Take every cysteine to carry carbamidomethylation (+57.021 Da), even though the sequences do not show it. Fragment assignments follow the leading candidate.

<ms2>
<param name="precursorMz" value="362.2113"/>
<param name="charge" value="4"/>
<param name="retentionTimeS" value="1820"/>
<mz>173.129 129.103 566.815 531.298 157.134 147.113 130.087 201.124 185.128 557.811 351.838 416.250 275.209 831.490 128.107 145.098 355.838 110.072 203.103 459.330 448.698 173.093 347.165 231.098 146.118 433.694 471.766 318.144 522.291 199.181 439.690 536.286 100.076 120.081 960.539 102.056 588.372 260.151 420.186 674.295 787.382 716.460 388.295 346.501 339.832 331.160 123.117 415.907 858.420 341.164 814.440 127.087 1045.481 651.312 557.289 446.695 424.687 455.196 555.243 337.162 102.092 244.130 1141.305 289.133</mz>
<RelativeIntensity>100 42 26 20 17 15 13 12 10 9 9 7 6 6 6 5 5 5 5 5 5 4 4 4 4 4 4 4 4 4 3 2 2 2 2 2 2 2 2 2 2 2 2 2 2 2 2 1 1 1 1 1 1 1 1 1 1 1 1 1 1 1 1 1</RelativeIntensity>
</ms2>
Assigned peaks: 147.113 (y1) | 275.209 (y2) | 388.295 (y3) | 459.330 (y4) | 588.372 (y5) | 716.460 (y6) | 831.490 (y7) | 416.250 (y7(2+)) | 960.539 (y8) | 531.298 (y9(2+)) | 566.815 (y10(2+)) | 415.907 (y11(3+)) | 201.124 (b2) | 129.103 (y1-18) | 130.087 (y1-17) | 471.766 (y8-18(2+)) | 522.291 (y9-18(2+)) | 557.811 (y10-18(2+)) | 173.129 (a2) | 145.098 (internal AT-28) | 157.134 (internal LA-28) | 173.093 (internal AT) | 185.128 (internal LA) | 203.103 (internal TE-28) | 231.098 (internal TE) | 244.130 (internal DK) | 102.056 (E immonium)
Peptide: SLLATEDKEALKK
Probability: 0.99
Mods: none
Formula: C63H112N16O22
Calculated monoisotopic mass: 1444.8137 Da
Error: +1.6 ppm
Matched intensity: 78%
Cleavages seen: 11 of 12
Protein: Poly [ADP-ribose] polymerase 1 (PARP1, P09874)
Protein positions: 185-197
Organism: Homo sapiens
Neutral mass: 1444.816 Da

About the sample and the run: Organism: Homo sapiens. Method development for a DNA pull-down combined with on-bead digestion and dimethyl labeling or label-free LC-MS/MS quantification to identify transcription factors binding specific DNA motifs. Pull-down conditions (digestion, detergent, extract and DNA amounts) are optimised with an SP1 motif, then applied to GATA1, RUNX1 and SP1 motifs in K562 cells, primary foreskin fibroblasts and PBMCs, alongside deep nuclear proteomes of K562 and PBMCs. Sample details: treatment: SP1 motif DNA; method: label-free. Fragmented using HCD.